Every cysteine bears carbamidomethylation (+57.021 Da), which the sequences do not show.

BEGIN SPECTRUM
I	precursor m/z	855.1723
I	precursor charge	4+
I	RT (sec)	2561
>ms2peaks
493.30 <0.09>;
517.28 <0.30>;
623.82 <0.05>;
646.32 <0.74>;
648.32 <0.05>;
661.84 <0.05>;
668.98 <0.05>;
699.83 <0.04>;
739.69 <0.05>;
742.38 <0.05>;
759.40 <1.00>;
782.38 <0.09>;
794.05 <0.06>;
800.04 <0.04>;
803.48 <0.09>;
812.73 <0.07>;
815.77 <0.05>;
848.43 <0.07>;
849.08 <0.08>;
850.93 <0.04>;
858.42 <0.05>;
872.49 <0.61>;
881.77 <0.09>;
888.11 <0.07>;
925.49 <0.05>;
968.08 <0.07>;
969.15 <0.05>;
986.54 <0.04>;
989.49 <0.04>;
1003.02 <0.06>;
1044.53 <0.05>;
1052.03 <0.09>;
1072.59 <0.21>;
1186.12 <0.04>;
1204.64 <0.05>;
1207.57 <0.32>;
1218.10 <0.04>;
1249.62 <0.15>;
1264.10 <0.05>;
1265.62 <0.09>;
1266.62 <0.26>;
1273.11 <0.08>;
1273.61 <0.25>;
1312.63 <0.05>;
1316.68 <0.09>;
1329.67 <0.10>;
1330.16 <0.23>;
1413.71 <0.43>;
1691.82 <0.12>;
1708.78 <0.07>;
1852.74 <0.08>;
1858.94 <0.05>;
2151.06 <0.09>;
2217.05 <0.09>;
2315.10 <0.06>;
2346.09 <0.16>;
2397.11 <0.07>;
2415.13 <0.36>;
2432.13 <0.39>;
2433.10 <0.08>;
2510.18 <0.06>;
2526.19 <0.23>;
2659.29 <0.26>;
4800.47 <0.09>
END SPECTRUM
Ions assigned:
y4: 517.28
y5 +E: 646.32
y6 +L: 759.40
y7 +L: 872.49
y8++ +L: 493.30
y9 +S: 1072.59
y11 +N(+0.98)E: 1316.68
b10: 1266.62
b11 +F: 1413.71
b18: 2217.05
b18+++: 739.69
b19 +E: 2346.09
b20 +S: 2433.10
b21++ +L: 1273.61
b22 +L: 2659.29
b22++: 1330.16
y6-NH3: 742.38
b10-NH3: 1249.62
b20-H2O: 2415.13
parent-NH3++++: 850.93
Leading candidate: QKDVDKEFYLFPTVFDEN(+0.98)ESLLLEDNIR
Probability: 85%
Next best: none
PTMs: deamidation on N18
Molecular formula: C155H233N35O52
Theoretical neutral mass: 3416.6664 Da
Share of listed intensity explained: 61%
Cleavages seen: 10 of 27
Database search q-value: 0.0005
Organism: Homo sapiens
Residues the ladder does not order: Q1-L10, P12-E17, D25-R28

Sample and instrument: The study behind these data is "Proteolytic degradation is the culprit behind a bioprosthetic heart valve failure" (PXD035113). The biological material was derived from Homo sapiens. Leaflet tissue homogenised in T-PER with protease inhibitors, acetone precipitation, urea, DTT/iodoacetamide, trypsin digestion, C18 ZipTip desalting; nanoUHPLC C18 (Bruker Fifteen column), timsTOF Pro DDA-PASEF, positive mode. Protease: trypsin.